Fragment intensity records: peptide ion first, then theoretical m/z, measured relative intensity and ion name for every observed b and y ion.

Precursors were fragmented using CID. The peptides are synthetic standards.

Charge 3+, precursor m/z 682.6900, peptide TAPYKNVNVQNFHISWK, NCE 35
267.16 1 y4++
270.14 1 b3+
333.19 3 y2+
335.69 1 y5++
338.18 1 b6++
409.22 1 y6++
420.22 7 y3+
433.21 1 b4+
466.24 3 y7++
494.27 1 b9++
530.27 3 y8++
533.31 5 y4+
558.30 2 b10++
561.30 5 b5+
579.81 3 y9++
615.32 1 b11++
636.83 7 y10++
670.37 15 y5+
675.35 2 b6+
686.36 1 y11++
688.85 1 b12++
743.38 9 y12++
757.38 7 b13++
774.41 4 b7+
807.43 7 y13++
813.92 11 b14++
817.44 6 y6+
857.44 6 b15++
888.46 10 b8+
888.96 10 y14++
931.48 10 y7+
937.49 100 y15++
950.48 3 b16++
973.01 3 y16++
987.53 4 b9+
1059.54 6 y8+
1115.58 1 b10+
1158.61 1 y9+
1229.63 1 b11+
1272.65 1 y10+
1371.72 1 y11+
1376.70 1 b12+
1485.76 1 y12+

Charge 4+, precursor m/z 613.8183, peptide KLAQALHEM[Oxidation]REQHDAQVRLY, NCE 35
182.08 1 y1+
221.14 1 b4++
226.14 1 y3++
242.19 1 b2+
295.17 1 y2+
297.84 1 b8+++
313.21 1 b6++
313.22 1 b3+
339.70 1 y5++
375.22 1 y6++
377.20 1 y9+++
381.73 1 b7++
398.89 1 b10+++
420.21 1 y10+++
432.73 1 y7++
441.28 1 b4+
446.26 1 b8++
451.27 2 y3+
472.24 1 y11+++
484.59 1 b12+++
501.26 2 y8++
512.32 1 b5+
521.26 7 y12+++
530.27 4 b13+++
550.33 5 y4+
564.27 1 y13+++
565.29 3 y9++
568.61 18 b14+++
592.29 7 b15+++
597.82 65 b10++
625.40 2 b6+
629.81 2 y10++
634.98 4 b16+++
647.65 4 y15+++
662.35 5 b11++
671.33 7 y16+++
678.39 7 y5+
707.86 5 y11++
720.04 2 b18+++
726.37 4 b12++
749.43 19 y6+
757.73 2 b19+++
762.46 1 b7+
775.39 100 y19+++
781.38 5 y12++
794.90 2 b13++
845.90 5 y13++
852.42 1 b14++
864.46 7 y7+
887.94 1 b15++
891.50 2 b8+
914.43 7 y14++
970.97 2 y15++
1001.50 1 b17++
1001.52 1 y8+
1006.49 3 y16++
1038.54 1 b9+
1070.52 1 y17++
1079.55 1 b18++
1129.57 1 y9+
1194.64 1 b10+
1258.62 1 y10+
1323.68 1 b11+

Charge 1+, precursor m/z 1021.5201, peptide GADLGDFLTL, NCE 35
346.23 1 y3+
357.18 2 b4+
414.20 1 b5+
493.30 4 y4+
529.23 6 b6+
608.33 1 y5+
665.35 2 y6+
676.29 28 b7+
778.43 7 y7+
789.38 100 b8+
890.43 93 b9+
893.46 5 y8+
964.50 1 y9+

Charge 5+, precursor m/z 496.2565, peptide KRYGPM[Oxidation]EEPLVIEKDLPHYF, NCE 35
143.11 1 b2++
150.09 1 b3+++
166.09 3 y1+
169.10 1 b4+++
201.45 1 b5+++
250.46 1 b6+++
253.15 1 b4++
282.13 1 y4++
285.20 2 b2+
293.48 1 b7+++
301.67 1 b5++
307.16 1 y7+++
329.15 3 y2+
336.49 2 b8+++
338.68 1 y5++
350.17 1 y8+++
368.84 6 b9+++
375.19 1 b6++
387.87 12 y9+++
396.19 2 y6++
439.56 12 b11+++
439.71 12 b7++
448.27 1 b3+
458.59 4 y11+++
460.24 1 y7++
466.21 3 y3+
477.26 3 b12+++
490.94 1 y12+++
520.27 1 b13+++
524.76 5 y8++
533.95 1 y13+++
563.26 6 y4+
581.30 56 y9++
601.31 10 b15+++
602.34 4 b5+
609.30 93 b10++
625.98 1 y15+++
630.83 100 y10++
639.00 2 b16+++
658.84 15 b11++
671.36 1 b17+++
676.35 1 y5+
677.34 1 y17+++
687.38 4 y11++
715.38 1 b12++
717.04 1 b18+++
731.69 1 y18+++
735.90 4 y12++
749.38 1 b6+
771.40 1 b19+++
783.72 1 y19+++
791.37 1 y6+
800.42 1 y13++
878.42 1 b7+
901.46 1 b15++
919.47 1 y7+
958.00 1 b16++
986.99 1 y16++
1007.46 1 b8+
1015.50 1 y17++
1048.51 1 y8+
1161.59 1 y9+